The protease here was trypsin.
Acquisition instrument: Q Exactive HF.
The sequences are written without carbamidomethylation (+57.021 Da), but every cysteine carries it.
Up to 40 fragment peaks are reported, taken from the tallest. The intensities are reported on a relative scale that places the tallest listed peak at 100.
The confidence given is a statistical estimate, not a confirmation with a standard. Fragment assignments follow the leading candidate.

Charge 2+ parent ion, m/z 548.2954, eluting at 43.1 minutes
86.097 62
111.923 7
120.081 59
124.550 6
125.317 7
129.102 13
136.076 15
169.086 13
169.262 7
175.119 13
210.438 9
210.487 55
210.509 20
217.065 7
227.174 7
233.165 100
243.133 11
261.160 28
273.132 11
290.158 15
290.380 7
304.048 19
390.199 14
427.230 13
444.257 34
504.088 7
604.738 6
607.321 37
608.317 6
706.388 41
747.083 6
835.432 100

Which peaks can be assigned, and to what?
{"175.119": "y(1)", "444.257": "y(4)", "607.321": "y(5)", "706.388": "y(6)", "835.432": "y(7)", "261.160": "b(2)", "390.199": "b(3)", "427.230": "y(4)-NH3", "233.165": "a(2)", "243.133": "int(IE)", "86.097": "Imm-L/I", "120.081": "Imm-F", "136.076": "Imm-Y"}

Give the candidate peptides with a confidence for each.
FIEVYPATR (secure, 99%)

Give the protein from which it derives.
RNA recognition motif-containing protein (TGME49_236540, S8EZK4), residues 237 to 245.

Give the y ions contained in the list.
y1, y4, y5, y6 and y7.

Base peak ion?
m/z 835.432 is labelled y(7), which refers to the last 7 residues (EVYPATR), charge 1+.